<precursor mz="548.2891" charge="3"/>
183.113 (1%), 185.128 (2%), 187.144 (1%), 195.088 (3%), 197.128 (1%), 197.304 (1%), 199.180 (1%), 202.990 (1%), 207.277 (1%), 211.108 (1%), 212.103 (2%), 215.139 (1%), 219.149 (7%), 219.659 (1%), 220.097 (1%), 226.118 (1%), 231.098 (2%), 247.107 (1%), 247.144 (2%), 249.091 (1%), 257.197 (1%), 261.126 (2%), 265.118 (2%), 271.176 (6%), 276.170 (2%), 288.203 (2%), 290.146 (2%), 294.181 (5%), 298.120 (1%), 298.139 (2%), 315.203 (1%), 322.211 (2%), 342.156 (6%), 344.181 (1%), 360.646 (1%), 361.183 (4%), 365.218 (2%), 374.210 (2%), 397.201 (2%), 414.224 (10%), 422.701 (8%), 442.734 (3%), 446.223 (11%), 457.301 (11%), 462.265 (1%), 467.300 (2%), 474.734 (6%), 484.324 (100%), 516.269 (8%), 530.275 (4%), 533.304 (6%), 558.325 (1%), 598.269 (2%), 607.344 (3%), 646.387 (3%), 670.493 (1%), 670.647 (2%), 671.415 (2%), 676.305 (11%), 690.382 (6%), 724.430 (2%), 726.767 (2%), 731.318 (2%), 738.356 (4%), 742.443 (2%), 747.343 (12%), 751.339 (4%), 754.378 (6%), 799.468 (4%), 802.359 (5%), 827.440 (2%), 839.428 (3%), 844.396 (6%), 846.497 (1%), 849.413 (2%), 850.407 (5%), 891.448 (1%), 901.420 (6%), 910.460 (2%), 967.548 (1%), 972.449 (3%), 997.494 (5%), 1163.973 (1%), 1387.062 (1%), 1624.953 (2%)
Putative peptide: KKTEIAAGPAEWADR
Match confidence: 0.99
Lower-ranked matches: none
Calculated monoisotopic mass: 1641.8475 Da
Precursor error: -1.2 ppm
Matched intensity: 17%
Backbone bonds with an ion: 8 of 14
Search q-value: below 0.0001
Protein: Uncharacterized protein (CT1035, Q8KDL2)
Position in protein: 124-138
Assigned peaks: b2 257.197, y2 290.146, y3 361.183, y7++ 422.701, b6 671.415, y5 676.305, b7-H2O 724.430, b7 742.443, y6 747.343, b8 799.468, y7 844.396, y8 901.420, y9 972.449
Probable co-eluting peptide: FGHM[+15.9949]IEAFK, charge 2, m/z 548.27; its peaks: y2 294.181, b3 342.156, y3 365.218, y5 607.344, b6 731.318, y6 754.378, b7 802.359

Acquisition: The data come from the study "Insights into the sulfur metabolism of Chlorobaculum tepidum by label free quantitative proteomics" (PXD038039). Material from Chlorobaculum tepidum TLS was analysed. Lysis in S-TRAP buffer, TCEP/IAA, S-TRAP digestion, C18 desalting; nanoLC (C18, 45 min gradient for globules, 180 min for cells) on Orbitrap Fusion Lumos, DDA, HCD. Conditions of this sample: material: whole cell lysate; time: 20 hours post incubation. Proteins were proteolysed with trypsin. Fragmentation used: HCD.